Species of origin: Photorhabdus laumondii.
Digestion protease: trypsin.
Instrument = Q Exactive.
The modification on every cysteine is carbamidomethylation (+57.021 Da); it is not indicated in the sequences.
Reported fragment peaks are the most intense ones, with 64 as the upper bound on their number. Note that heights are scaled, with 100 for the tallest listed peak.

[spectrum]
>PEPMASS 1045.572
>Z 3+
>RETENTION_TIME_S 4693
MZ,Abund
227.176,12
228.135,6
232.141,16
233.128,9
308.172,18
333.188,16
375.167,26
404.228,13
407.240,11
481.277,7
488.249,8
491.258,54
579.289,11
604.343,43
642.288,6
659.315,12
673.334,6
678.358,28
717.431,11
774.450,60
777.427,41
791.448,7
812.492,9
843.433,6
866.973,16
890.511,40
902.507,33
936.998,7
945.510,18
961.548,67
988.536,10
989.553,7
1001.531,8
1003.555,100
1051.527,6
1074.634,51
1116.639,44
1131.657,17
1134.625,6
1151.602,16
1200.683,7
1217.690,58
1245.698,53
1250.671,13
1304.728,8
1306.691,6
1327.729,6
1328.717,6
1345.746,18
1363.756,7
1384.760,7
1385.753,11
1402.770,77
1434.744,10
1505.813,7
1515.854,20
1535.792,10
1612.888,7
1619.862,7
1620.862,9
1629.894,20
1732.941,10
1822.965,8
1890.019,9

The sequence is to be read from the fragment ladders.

Since the precursor at m/z 1045.572 has charge 3+, its neutral mass is 3133.694 Da.

y series (read from the C-terminus; start 19.018, water plus a proton):
y2 232.141: +213.123 = a mass that would fit G + R, or N + V
y3 333.188: +101.047 = T
y4 404.228: +71.040 = A
y5 491.258: +87.030 = S
y6 604.343: +113.085 = L/I
y7 717.431: +113.088 = L/I
y8 774.450: +57.019 = G
y9 902.507: +128.057 = Q
y10 1003.555: +101.048 = T
y11 1116.639: +113.084 = L/I
y12 1217.690: +101.051 = T
y13 1345.746: +128.056 = Q
y14 1402.770: +57.024 = G
y15 1515.854: +113.084 = L/I
y16 1629.894: +114.040 = N
y18 1890.019: +260.125 = a mass that would fit L/I + M(+15.99), or P + Y
Step from the final y ion to the whole peptide (MH+): 1244.68 = an open gap

Series: b; read from: N-terminus; start: a proton (1.007):
b ion 308.172: +307.165 = an open gap
b ion 407.240: +99.068 = V
b ion 579.289: +172.049 = a mass that would fit D + G
b ion 678.358: +99.069 = V
b ion 777.427: +99.069 = V
b ion 890.511: +113.084 = L/I
b ion 961.548: +71.037 = A
b ion 1074.634: +113.086 = L/I
b ion 1131.657: +57.023 = G
b ion 1245.698: +114.041 = N
b ion 1505.813: +260.115 = a mass that would fit L/I + M(+15.99), or P + Y
b ion 1619.862: +114.049 = N
b ion 1732.941: +113.079 = L/I

Partial sequence: <307.165>V<172.049>VVLALGN<260.115>NLGQTLTQGLLSAT<213.123>. Read L as L or I.

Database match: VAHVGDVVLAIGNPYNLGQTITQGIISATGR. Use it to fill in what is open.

- VAH: calculated 307.164, observed 307.165
- GD: calculated 172.048, observed 172.049
- PY: calculated 260.116, observed 260.115
- GR: calculated 213.123, observed 213.123
Whole peptide: calculated 3133.688 Da, measured 3133.694.

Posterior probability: 99%
Peak identities: 232.141 y(2), 333.188 y(3), 404.228 y(4), 491.258 y(5), 604.343 y(6), 717.431 y(7), 774.450 y(8), 902.507 y(9), 1003.555 y(10), 1116.639 y(11), 1217.690 y(12), 1345.746 y(13), 1402.770 y(14), 1515.854 y(15), 1629.894 y(16), 1890.019 y(18), 945.510 y(18)²⁺, 308.172 b(3), 407.240 b(4), 579.289 b(6), 678.358 b(7), 777.427 b(8), 890.511 b(9), 961.548 b(10), 481.277 b(10)²⁺, 1074.634 b(11), 1131.657 b(12), 1245.698 b(13), 1505.813 b(15), 1619.862 b(16), 1732.941 b(17), 866.973 b(17)²⁺, 1327.729 y(13)-H2O, 1328.717 y(13)-NH3, 1384.760 y(14)-H2O, 1385.753 y(14)-NH3, 936.998 y(18)-NH3²⁺, 1001.531 b(20)-NH3²⁺, 227.176 int. II, 228.135 int. NL, 375.167 int. NPY, 488.249 int. PYNL, 673.334 int. PYNLGQ, 1620.862 b(16) isotope